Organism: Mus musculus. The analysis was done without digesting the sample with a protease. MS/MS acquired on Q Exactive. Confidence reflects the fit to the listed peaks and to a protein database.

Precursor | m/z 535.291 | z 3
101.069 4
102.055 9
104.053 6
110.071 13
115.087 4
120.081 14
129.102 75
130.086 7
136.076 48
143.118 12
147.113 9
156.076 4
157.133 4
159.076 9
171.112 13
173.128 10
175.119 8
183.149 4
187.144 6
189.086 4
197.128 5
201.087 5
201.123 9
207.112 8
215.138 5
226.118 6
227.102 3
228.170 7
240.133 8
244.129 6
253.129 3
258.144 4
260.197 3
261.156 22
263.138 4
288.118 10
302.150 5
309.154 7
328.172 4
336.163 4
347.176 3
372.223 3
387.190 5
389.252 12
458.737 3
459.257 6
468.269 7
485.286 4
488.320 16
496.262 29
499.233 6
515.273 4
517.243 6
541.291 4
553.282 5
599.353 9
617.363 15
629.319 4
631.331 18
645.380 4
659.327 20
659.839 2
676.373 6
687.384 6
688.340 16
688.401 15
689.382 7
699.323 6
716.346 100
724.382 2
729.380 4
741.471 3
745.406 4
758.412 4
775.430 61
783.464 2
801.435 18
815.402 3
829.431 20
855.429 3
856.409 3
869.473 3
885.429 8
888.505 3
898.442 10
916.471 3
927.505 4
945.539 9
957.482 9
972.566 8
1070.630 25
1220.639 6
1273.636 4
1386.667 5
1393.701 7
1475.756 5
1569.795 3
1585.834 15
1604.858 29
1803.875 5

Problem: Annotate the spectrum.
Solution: 147.113 y1+ | 261.156 y2+ | 389.252 y3+ | 488.320 y4+ | 617.363 y5+ | 688.401 y6+ | 775.430 y7+ | 888.505 y8+ | 945.539 y9+ | 745.406 y14++ | 328.172 b3+ | 496.262 b5+ | 659.327 b6+ | 716.346 b7+ | 829.431 b8+ | 916.471 b9+ | 458.737 b9++ | 729.380 b14++ | 129.102 y1-H2O+ | 130.086 y1-NH3+ | 244.129 y2-NH3+ | 372.223 y3-NH3+ | 599.353 y5-H2O+ | 758.412 y7-NH3+ | 156.076 b3-NH3++ | 699.323 b7-NH3+ | 898.442 b9-H2O+ | 468.269 a5+ | 631.331 a6+ | 801.435 a8+ | 143.118 internal GL-CO | 159.076 internal SA | 171.112 internal GL | 173.128 internal LS-CO | 201.087 internal AE | 201.123 internal LS | 226.118 internal GPA | 228.170 internal VK | 240.133 internal GLS-H2O | 258.144 internal GLS | 288.118 internal SAE | 387.190 internal SAEV | 102.055 E immonium | 136.076 Y immonium

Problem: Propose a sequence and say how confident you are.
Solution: NRGPAYGLSAEVKNK
Probability correct: 0.99

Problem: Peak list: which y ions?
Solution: y1, y2, y3, y4, y5, y6, y7, y8, y9 and y14.

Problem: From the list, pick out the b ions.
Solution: b3, b5, b6, b7, b8, b9 and b14.

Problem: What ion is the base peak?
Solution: m/z 716.346 corresponds to b7+, i.e. the first 7 residues (NRGPAYG), charge 1+.